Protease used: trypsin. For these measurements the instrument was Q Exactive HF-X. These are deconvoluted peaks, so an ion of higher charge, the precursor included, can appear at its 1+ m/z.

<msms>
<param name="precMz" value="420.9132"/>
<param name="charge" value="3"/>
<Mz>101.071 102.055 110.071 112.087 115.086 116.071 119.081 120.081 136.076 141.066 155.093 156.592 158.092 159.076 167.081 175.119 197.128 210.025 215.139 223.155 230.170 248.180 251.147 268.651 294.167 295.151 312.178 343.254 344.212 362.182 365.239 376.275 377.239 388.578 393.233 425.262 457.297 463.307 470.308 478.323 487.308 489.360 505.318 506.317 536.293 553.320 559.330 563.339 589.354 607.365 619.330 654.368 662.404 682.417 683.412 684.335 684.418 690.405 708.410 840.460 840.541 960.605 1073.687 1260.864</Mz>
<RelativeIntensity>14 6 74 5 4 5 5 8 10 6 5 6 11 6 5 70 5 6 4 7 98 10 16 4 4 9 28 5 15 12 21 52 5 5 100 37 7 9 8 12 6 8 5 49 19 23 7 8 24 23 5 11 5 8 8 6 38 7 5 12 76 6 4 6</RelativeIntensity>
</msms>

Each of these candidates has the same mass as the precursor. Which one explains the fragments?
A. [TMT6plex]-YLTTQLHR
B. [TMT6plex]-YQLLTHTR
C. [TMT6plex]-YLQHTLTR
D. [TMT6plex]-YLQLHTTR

Answer: A ([TMT6plex]-YLTTQLHR). Ion types: b and y; matched: 10 for A, 2 for B, 3 for C and 3 for D.

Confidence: very high, 99%
Fragment annotation: 101.071 is immonium Q; 110.071 is immonium H; 112.087 is immonium R-NH3; 136.076 is immonium Y; 156.592 is y2++; 158.092 is y1-NH3; 175.119 is y1; 197.128 is int. LT-H2O; 215.139 is int. LT; 230.170 is intact tag; 268.651 is y4-NH3++; 294.167 is y2-H2O; 295.151 is y2-NH3; 312.178 is y2; 365.239 is a1; 393.233 is b1; 425.262 is y3; 478.323 is a2; 506.317 is b2; 536.293 is y4-NH3; 553.320 is y4; 589.354 is b3-H2O; 607.365 is b3; 654.368 is y5; 690.405 is b4-H2O; 708.410 is b4